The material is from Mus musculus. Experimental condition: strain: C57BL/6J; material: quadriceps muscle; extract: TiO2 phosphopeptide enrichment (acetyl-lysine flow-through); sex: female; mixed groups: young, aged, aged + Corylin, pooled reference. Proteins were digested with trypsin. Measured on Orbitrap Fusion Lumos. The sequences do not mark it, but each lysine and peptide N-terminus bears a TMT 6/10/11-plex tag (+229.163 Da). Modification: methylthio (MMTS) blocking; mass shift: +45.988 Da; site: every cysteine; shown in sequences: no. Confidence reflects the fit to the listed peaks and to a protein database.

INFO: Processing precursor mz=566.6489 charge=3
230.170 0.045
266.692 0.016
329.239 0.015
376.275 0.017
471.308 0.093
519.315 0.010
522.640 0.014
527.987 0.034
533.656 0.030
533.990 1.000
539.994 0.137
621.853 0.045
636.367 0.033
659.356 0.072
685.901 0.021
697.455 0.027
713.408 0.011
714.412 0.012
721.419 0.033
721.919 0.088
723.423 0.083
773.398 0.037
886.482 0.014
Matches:
1. VTNDNLLS(ph)RK, 99%
Formula: C64[13C]8H127N18[15N]2O24P; Monoisotopic mass: 1696.9279 Da; Precursor mass error: -1.8 ppm; Backbone bonds with an ion: 6 of 9; Taxon: Mus musculus; Order taken from the database: T2-D4, L7-S8
Peak annotations: 533.990 is precursor-H3PO4³⁺, 471.308 is y6-H3PO4²⁺, 659.356 is b4, 230.170 is intact tag, 773.398 is b5, 636.367 is y9-H3PO4²⁺, 376.275 is y1, 266.692 is y2²⁺, 329.239 is b1, 886.482 is b6